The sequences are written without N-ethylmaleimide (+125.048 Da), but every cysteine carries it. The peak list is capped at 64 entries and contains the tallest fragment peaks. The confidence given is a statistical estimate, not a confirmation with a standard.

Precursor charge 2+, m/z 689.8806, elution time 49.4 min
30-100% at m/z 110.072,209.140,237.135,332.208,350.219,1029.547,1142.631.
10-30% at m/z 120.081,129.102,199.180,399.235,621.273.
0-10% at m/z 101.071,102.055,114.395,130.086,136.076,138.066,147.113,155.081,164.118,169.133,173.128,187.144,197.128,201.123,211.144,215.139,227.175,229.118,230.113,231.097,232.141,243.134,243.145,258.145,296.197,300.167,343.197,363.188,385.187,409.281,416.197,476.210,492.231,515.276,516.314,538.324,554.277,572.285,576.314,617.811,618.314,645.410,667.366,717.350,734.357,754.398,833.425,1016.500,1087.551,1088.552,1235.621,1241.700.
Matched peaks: 147.113 [y1], 363.188 [y3], 492.231 [y4], 621.273 [y5], 734.357 [y6], 833.425 [y7], 1029.547 [y9], 515.276 [y9²⁺], 1142.631 [y10], 1241.700 [y11], 237.135 [b2], 350.219 [b3], 645.410 [b6], 129.102 [y1-H2O], 130.086 [y1-NH3], 258.145 [y2-H2O], 332.208 [b3-H2O], 209.140 [a2], 169.133 [PV-CO internal], 197.128 [PV internal], 211.144 [IP internal], 215.139 [IE-CO internal], 243.134 [IE internal], 296.197 [PVV internal], 409.281 [VIPV internal], 538.324 [PVVIE internal], 667.366 [PVVIEE internal], 102.055 [imm(E)], 110.072 [imm(H)]
Peptide: HVIPVVIEESEK (prob. 99%)
Mods: none; Monoisotopic mass: 1377.7504 Da; Error: -2.7 ppm; Bond coverage: 9 of 11; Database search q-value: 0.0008; From protein: 63 kDa sperm flagellar membrane protein (CELE_ZC247.1, G5EBP5)

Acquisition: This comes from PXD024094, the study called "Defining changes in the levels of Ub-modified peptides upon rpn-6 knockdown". Sample from Caenorhabditis elegans. Study of how proteasome loss changes ubiquitinated peptides in young adult Caenorhabditis elegans. Day-5 adult worms were fed control vector RNAi or rpn-6 RNAi, and diGly-modified peptides were enriched and quantified label-free. Sample details: material: whole worms; genotype: wild type; time: day 5 of adulthood; extract: diGly (K-ε-GG) peptide enrichment; treatment: vector RNAi (control). The protease here was trypsin. The instrument was Q Exactive HF, and the fragmentation method was HCD.